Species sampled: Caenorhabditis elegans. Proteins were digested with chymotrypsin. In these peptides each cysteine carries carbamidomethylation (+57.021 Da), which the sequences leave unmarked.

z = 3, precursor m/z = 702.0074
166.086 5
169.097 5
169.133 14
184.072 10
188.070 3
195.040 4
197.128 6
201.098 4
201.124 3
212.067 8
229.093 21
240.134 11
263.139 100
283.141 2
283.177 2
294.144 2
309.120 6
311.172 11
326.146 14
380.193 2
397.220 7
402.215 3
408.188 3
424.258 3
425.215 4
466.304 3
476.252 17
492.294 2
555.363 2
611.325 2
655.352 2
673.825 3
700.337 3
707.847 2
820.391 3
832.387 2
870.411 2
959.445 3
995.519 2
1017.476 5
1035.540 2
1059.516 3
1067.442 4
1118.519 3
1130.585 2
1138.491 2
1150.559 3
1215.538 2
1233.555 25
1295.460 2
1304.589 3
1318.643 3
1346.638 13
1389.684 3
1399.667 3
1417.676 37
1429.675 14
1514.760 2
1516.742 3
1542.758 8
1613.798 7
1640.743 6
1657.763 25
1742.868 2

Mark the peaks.
166.09 y1
263.14 y2
229.09 b2
326.15 b3
425.22 b4
1035.54 b9
1150.56 b10
1657.76 b15
212.07 b2-NH3
309.12 b3-NH3
408.19 b4-NH3
1640.74 b15-NH3
201.10 a2
397.22 a4
169.10 AP internal
169.13 PV-CO internal
197.13 PV internal
311.17 NPV internal
611.33 PKRND internal

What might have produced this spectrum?
NNPVPKRNDDSGFTDLAPF (secure, 99%)